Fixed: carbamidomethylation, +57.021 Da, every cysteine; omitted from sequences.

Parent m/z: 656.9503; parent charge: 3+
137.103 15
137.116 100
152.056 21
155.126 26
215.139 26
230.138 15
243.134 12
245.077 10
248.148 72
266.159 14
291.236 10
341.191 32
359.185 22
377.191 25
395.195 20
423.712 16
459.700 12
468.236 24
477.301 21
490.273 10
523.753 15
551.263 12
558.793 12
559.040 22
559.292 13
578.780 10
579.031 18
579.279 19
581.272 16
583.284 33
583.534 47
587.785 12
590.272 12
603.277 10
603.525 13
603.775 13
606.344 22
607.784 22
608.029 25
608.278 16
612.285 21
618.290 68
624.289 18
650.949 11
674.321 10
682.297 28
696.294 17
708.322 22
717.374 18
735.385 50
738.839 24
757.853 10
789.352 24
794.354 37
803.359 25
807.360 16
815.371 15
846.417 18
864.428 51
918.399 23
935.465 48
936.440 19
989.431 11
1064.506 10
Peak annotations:
m/z 155.13: y1+
m/z 341.19: y3+
m/z 477.30: y4+
m/z 606.34: y5+
m/z 735.39: y6+
m/z 864.43: y7+
m/z 935.47: y8+
m/z 468.24: y8++
m/z 1064.51: y9+
m/z 590.27: y10++
m/z 266.16: b2+
m/z 137.12: y1-H2O+
m/z 717.37: y6-H2O+
m/z 846.42: y7-H2O+
m/z 423.71: y7-H2O++
m/z 523.75: y9-H2O++
m/z 682.30: y12-H3PO4++
m/z 738.84: y13-H3PO4++
m/z 803.36: y14-H3PO4++
m/z 248.15: b2-H2O+
m/z 377.19: b3-H2O+
m/z 490.27: b4-H2O+
m/z 807.36: b7-H3PO4+
m/z 794.35: b14-H3PO4++
m/z 624.29: parent-H3PO4+++
m/z 650.95: parent-H2O+++
m/z 215.14: internal EI-CO
m/z 243.13: internal EI
m/z 245.08: internal DE
Proposed peptide: EK(+8.01)EIS(+79.97)DDEAEEEK(+8.01)GEK(+8.01) (prob. 99%)
Theoretical neutral mass: 1967.8311 Da
Intensity explained: 54%
From protein: Heat shock protein HSP 90-beta (HSP90AB1, P08238)
Location: 222-237
Taxon: Homo sapiens
Measured neutral mass: 1967.829 Da

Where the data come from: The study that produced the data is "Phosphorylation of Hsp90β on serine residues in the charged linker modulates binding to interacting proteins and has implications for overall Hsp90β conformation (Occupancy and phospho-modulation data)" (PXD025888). The sample analysed here came from Homo sapiens. Instrument: Orbitrap Fusion.